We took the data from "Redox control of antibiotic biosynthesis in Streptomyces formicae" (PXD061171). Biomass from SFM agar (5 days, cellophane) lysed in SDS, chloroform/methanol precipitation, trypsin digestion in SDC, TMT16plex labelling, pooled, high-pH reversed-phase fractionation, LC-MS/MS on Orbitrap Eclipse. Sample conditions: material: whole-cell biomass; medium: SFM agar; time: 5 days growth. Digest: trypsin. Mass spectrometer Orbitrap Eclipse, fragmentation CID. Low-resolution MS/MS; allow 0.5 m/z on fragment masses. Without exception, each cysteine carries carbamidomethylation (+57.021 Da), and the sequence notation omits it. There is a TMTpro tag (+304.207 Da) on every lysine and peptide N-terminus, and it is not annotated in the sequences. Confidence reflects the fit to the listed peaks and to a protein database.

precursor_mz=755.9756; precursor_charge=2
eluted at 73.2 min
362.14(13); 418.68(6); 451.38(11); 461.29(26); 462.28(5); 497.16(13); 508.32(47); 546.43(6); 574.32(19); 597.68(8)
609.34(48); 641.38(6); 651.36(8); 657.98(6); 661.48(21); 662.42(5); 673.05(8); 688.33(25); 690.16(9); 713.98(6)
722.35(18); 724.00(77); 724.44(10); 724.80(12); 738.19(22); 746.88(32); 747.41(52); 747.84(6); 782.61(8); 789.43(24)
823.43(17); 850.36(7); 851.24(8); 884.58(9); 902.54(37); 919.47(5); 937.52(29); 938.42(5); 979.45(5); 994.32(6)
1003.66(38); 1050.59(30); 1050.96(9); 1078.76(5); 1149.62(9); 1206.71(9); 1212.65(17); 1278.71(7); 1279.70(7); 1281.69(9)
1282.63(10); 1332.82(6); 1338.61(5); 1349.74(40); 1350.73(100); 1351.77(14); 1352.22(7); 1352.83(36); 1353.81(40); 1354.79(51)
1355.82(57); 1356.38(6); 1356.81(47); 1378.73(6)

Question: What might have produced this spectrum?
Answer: GVLNTLTGK (prob. 99%)

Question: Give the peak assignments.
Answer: 362.14 b1, 451.38 y1, 461.29 b2, 462.28 b2 iso1, 508.32 y2, 546.43 a3, 574.32 b3, 609.34 y3, 688.33 b4, 722.35 y4, 747.41 precursor-H2O++, 789.43 b5, 823.43 y5, 884.58 b6-H2O, 902.54 b6, 919.47 y6-H2O, 937.52 y6, 938.42 y6 iso1, 1003.66 b7, 1050.59 y7, 1149.62 y8